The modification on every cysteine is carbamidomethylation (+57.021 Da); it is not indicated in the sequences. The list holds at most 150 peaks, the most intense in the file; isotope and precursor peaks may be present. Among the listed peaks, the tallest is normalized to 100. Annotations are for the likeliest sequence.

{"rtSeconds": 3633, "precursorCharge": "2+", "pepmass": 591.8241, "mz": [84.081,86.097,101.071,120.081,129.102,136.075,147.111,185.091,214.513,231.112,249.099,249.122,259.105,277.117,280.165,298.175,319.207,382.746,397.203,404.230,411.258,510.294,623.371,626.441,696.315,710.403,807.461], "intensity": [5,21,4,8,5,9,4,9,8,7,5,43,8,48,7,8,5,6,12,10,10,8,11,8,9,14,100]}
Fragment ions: y7 (807.461), b2 (277.117), a2 (249.122), L/I immonium (86.097), y6 (710.403), y3 (397.203), y5 (623.371), y7^2 (404.230), internal-PSII (411.258), Y immonium (136.075), internal-PS (185.091), internal-PSI (298.175), b2-18 (259.105), F immonium (120.081), y4 (510.294), internal-PSI-18 (280.165), y1-18 (129.102), K-17 immonium (84.081), y1 (147.111)
Shortlist:
#1 EFVPSIIYSK [99%]
Mods: none
Formula: C57H87N11O16
Precursor error: +0.4 ppm
Matched intensity: 87%
Observed mass: 1181.634 Da
Order not fixed by the main ion series: E1-F2, Y8-S9

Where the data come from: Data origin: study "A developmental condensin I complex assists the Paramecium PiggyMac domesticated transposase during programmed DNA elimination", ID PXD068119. Sample from Paramecium tetraurelia. Proteins were digested with trypsin. The instrument used was timsTOF Pro 2.